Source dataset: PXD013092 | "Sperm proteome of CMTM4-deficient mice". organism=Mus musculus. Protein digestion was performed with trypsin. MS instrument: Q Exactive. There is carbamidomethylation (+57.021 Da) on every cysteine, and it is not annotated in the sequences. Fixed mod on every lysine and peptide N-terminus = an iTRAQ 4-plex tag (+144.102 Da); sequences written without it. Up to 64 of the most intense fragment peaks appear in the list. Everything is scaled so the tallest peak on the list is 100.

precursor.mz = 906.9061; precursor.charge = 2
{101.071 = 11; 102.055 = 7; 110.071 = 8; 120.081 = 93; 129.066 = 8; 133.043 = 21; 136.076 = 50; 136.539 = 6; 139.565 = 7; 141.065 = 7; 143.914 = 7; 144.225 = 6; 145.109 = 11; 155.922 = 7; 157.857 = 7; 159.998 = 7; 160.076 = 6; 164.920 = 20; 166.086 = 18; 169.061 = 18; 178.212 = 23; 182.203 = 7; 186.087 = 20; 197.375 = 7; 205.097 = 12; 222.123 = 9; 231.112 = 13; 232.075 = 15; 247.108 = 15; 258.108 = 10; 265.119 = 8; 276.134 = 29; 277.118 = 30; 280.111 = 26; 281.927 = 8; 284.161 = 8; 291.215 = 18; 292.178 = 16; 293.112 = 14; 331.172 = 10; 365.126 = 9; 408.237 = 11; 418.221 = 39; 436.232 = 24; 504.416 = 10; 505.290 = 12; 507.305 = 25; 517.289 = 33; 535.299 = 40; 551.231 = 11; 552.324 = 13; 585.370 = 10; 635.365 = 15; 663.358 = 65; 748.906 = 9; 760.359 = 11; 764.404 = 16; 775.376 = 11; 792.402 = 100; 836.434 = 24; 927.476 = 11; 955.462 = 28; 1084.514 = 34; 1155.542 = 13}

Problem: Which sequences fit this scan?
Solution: FGSVQEYEACFGQF - very high

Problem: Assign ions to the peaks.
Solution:
m/z 166.086: y1 +F
m/z 292.178: b1 +F
m/z 436.232: b3 +GS
m/z 535.299: b4 +V
m/z 663.358: b5 +Q
m/z 792.402: b6 +E
m/z 955.462: b7 +Y
m/z 1084.514: b8 +E
m/z 1155.542: b9 +A
m/z 276.134: y2-H2O
m/z 277.118: y2-NH3
m/z 418.221: b3-H2O
m/z 517.289: b4-H2O
m/z 775.376: b6-NH3
m/z 408.237: a3
m/z 507.305: a4
m/z 635.365: a5
m/z 764.404: a6
m/z 186.087: int. GQ
m/z 205.097: int. FG
m/z 232.075: int. AC
m/z 258.108: int. QE
m/z 265.119: int. EY-CO
m/z 293.112: int. EY
m/z 365.126: int. CFG
m/z 101.071: imm Q
m/z 102.055: imm E
m/z 120.081: imm F
m/z 133.043: imm C(cam)
m/z 136.076: imm Y
m/z 145.109: intact tag

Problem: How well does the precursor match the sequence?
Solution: A theoretical m/z of 906.9046 puts the error at +1.6 ppm.

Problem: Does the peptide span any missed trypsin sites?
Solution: No missed sites.